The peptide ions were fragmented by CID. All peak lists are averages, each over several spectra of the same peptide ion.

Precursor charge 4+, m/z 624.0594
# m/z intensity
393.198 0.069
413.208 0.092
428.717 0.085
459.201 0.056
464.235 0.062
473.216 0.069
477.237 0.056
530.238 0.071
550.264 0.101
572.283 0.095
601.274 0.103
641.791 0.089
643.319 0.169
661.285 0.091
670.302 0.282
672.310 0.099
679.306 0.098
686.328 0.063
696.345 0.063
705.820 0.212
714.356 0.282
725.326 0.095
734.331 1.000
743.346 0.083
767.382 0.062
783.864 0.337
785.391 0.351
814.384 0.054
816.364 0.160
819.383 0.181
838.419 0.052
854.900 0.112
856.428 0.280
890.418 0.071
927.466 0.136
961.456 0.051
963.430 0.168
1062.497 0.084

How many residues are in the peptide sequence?
24 amino acid residues.

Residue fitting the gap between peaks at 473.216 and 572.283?
Subtraction gives 99.067, which matches the residue mass of valine (V) (99.068).

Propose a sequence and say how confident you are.
ITEEVAAAAAVGAGGYVFHEHHEK (prob. 99%)

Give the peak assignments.
  413.208 y3
  459.201 internal-TEEV
  473.216 b4
  550.264 y4
  572.283 b5
  641.791 y10^2
  643.319 b6
  670.302 y11^2
  679.306 y5
  696.345 b7-H2O
  705.820 y12^2
  714.356 b7
  725.326 y13-H2O^2
  734.331 y13^2
  767.382 b8-H2O
  783.864 y14^2
  785.391 b8
  816.364 y6
  819.383 y15^2
  838.419 b9-H2O
  854.900 y16^2
  856.428 b9
  890.418 y17^2
  927.466 b10
  961.456 y19^2
  963.430 y7
  1062.497 y8